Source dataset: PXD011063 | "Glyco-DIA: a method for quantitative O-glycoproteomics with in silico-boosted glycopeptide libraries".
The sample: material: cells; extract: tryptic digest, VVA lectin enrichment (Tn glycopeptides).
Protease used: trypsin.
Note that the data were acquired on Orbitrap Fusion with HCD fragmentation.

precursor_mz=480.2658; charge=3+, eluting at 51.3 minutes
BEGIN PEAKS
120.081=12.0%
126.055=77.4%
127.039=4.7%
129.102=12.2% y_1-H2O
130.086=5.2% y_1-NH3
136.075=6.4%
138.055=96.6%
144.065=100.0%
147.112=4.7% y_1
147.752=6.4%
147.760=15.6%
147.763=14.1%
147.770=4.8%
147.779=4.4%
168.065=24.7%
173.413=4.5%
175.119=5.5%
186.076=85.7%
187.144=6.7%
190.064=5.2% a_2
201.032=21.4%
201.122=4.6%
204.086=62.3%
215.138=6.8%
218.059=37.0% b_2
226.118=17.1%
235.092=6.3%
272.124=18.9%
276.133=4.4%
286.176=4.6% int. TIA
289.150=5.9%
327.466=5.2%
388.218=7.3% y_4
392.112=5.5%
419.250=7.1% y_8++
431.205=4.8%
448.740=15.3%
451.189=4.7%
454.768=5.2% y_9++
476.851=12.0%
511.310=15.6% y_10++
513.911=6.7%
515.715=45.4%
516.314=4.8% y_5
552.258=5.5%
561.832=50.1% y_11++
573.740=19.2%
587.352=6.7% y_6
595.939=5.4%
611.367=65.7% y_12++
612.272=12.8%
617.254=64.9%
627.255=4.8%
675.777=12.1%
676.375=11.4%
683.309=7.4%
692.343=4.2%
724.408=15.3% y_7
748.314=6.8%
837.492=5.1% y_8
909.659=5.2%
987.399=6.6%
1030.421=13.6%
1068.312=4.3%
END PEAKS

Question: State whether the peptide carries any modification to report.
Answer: Yes, carbamidomethylation on C2.

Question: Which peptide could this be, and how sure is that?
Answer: GC(+57.02)VTIAIHAKPGSK
ID confidence: 0.99

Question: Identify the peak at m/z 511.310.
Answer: m/z 511.310 is due to y_10++, that is, the last 10 residues (IAIHAKPGSK), charge 2+.